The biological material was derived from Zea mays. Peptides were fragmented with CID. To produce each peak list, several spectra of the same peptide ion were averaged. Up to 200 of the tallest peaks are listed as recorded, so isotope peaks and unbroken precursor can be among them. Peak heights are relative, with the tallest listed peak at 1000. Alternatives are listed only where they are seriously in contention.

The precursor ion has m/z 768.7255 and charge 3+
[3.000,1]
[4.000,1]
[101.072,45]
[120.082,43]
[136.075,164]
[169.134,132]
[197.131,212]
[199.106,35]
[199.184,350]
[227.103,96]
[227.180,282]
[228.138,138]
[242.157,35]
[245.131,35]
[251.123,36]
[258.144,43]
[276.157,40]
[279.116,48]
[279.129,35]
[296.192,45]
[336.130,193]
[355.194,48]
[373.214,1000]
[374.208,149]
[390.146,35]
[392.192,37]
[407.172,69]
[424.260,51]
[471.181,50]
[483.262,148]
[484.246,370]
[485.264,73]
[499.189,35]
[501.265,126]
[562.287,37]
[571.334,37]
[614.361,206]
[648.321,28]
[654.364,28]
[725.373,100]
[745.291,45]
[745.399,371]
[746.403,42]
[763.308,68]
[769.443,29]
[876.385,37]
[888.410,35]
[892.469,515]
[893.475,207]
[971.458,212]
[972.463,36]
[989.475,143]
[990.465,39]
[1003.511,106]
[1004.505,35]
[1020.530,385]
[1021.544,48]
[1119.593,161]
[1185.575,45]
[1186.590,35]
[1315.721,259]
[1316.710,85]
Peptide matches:
  IIYGDYYTPVVQFMLQPEK [99%]
PTMs: none
Chemical formula: C110H162N22O30S
What each peak is: 101.072 -> Imm-Q; 120.082 -> Imm-F; 136.075 -> Imm-Y; 169.134 -> int(PV-CO); 197.131 -> int(PV); 199.106 -> int(TP); 199.184 -> a2; 227.103 -> int(PE); 227.180 -> b2; 228.138 -> int(VQ); 242.157 -> int(LQ); 245.131 -> int(ML); 251.123 -> int(FM-CO); 258.144 -> y2-H2O; 276.157 -> y2; 279.116 -> int(FM); 355.194 -> y3-H2O; 373.214 -> y3; 407.172 -> int(QFM); 424.260 -> int(PVVQ); 483.262 -> y4-H2O; 484.246 -> y4-NH3; 499.189 -> int(YGDY); 501.265 -> y4; 562.287 -> b5; 571.334 -> int(PVVQF); 614.361 -> y5; 725.373 -> b6; 745.399 -> y6; 746.403 -> y6+i; 888.410 -> b7; 892.469 -> y7; 893.475 -> y7+i; 971.458 -> b8-H2O; 972.463 -> b8-H2O+i; 989.475 -> b8; 990.465 -> b8+i; 1003.511 -> y8-NH3; 1004.505 -> y8-NH3+i; 1020.530 -> y8; 1021.544 -> y8+i; 1119.593 -> y9; 1185.575 -> b10; 1186.590 -> b10+i; 1315.721 -> y11; 1316.710 -> y11+i